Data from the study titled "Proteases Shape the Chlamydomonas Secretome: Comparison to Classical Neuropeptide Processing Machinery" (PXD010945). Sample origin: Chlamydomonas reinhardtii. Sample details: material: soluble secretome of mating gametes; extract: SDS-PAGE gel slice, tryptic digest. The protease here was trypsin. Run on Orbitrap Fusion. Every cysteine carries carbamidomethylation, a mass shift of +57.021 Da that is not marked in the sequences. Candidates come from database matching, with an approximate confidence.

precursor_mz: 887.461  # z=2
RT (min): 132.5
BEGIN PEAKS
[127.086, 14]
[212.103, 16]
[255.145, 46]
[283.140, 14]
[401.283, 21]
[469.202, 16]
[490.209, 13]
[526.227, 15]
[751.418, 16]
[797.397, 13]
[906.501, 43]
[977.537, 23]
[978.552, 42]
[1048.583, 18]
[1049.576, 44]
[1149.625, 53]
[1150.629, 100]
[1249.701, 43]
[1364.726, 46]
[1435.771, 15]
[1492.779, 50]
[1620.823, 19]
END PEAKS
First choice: GPGAGADVTAAGVFSDLLR [good, 90%]
Modified residues: none; Elemental formula: C77H124N22O26; Monoisotopic mass: 1772.9057 Da; Matched intensity: 41%; Backbone bonds with an ion: 8 of 18; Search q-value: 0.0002; Taxon: Chlamydomonas reinhardtii; Neutral mass: 1772.907 Da; Order not fixed by the main ion series: G1-G3, G5-D7, G12-D16, L17-R19
Peak annotations:
127.086 a2
212.103 b3
255.145 a4
283.140 b4
401.283 y3
469.202 internal PGAGAD
526.227 b7
906.501 y8
977.537 y9
1048.583 y10
1149.625 y11